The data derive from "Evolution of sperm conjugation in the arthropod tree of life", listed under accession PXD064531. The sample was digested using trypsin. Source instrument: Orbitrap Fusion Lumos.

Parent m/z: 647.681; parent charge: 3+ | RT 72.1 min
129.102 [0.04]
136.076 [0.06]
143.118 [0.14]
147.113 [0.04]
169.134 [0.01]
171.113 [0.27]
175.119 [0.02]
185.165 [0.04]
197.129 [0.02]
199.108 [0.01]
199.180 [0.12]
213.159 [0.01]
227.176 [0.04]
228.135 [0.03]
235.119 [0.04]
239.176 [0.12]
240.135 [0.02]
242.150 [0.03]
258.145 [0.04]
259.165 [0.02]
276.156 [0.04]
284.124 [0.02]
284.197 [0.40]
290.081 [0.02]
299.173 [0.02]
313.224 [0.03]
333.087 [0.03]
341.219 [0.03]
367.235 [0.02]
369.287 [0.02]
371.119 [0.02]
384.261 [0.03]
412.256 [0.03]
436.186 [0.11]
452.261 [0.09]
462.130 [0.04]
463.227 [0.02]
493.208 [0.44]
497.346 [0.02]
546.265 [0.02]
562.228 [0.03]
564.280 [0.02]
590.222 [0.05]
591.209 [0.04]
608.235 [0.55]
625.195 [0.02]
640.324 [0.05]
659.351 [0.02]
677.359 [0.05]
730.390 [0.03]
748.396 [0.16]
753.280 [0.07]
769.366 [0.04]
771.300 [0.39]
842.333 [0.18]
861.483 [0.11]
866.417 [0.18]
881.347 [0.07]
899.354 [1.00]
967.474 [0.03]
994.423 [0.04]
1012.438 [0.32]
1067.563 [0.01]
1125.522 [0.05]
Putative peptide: PVEHTLALITPEGMPHAK, probability 0.90
Modifications: none; Formula: C87H141N23O25S; Theoretical neutral mass: 1940.0190 Da; Bond coverage: 12 of 17; Neutral mass: 1940.021 Da
Assignments:
y1: 147.11
y4: 452.26
y6: 640.32
y7: 769.37
y8: 866.42
y9: 967.47
b2: 197.13
b4: 463.23
b5: 564.28
b6: 677.36
b7: 748.40
b8: 861.48
y1-H2O: 129.10
b5-H2O: 546.27
b6-H2O: 659.35
b7-H2O: 730.39
a2: 169.13